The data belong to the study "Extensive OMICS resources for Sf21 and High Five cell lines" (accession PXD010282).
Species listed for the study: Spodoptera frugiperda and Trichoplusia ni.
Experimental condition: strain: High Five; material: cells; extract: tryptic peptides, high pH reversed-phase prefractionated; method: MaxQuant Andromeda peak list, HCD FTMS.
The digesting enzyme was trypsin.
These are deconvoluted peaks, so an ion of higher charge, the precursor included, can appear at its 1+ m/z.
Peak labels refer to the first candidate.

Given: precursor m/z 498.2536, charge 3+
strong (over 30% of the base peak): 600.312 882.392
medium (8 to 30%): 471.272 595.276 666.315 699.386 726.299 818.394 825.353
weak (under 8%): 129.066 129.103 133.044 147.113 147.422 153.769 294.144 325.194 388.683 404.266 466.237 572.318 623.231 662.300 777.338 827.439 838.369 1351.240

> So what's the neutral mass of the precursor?
Subtract 1.00728 from the m/z and multiply the result by 3: 1491.739 Da.

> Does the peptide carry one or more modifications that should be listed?
Yes, the following: oxidation on M12.

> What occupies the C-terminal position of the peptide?
Lysine, K.

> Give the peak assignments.
- 129.103: y1-H2O
- 147.113: y1
- 294.144: y2
- 388.683: y7-H2O++
- 466.237: y4
- 471.272: b4
- 572.318: a5
- 595.276: y5
- 600.312: b5
- 666.315: y6
- 699.386: b6
- 777.338: y7-NH3
- 827.439: b7

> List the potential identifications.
{"RINSEVQAETAM(+15.99)K": "very strong"}

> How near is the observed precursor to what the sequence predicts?
+2.6 ppm, based on a calculated m/z of 498.2523.

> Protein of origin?
Nesprin-1-like isoform X1 (LOC113497210, A0A7E5VVT2, Trichoplusia ni), residues 15482 to 15494.

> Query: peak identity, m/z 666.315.
m/z 666.315 represents y6, namely the last 6 residues (AETAMK), charge 1+.